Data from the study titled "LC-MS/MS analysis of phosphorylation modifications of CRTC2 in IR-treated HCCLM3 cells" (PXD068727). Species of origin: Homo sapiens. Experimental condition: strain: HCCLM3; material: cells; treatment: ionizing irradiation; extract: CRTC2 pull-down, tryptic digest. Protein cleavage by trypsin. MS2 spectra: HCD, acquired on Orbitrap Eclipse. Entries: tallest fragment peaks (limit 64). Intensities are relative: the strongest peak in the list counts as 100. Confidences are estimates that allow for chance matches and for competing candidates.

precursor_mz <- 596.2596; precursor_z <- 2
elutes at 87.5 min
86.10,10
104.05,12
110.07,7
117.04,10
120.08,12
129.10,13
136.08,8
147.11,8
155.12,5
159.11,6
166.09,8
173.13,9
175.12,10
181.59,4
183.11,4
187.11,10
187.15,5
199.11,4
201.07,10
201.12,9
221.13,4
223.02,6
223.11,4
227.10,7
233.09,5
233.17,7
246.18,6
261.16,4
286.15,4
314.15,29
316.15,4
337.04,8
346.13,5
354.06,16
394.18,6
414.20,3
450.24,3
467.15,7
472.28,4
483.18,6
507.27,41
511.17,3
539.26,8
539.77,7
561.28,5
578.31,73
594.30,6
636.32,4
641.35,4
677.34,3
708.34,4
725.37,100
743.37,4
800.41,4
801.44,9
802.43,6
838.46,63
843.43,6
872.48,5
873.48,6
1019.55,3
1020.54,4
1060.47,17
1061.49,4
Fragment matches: 86.10: immonium L/I | 104.05: immonium M | 120.08: immonium F | 175.12: y1 | 233.17: int LF-CO | 261.16: int LF | 286.15: y2-NH3 | 354.06: b2 | 450.24: y3 | 467.15: b3 | 483.18: int C[+119.0041]LF | 507.27: y4 | 561.28: y5-NH3 | 578.31: y5 | 725.37: y6 | 838.46: y7 | 1060.47: y8
Interpretation: MC[+119.0041]LFAGFQR
P(correct): 90%
Elemental formula: C51H78N14O13S3
Precursor mass error: +1.0 ppm
Share of listed intensity explained: 56%
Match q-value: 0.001
From protein: Heterogeneous nuclear ribonucleoprotein U (HNRNPU, Q00839)
Protein's organism: Homo sapiens
Measured neutral mass: 1190.505 Da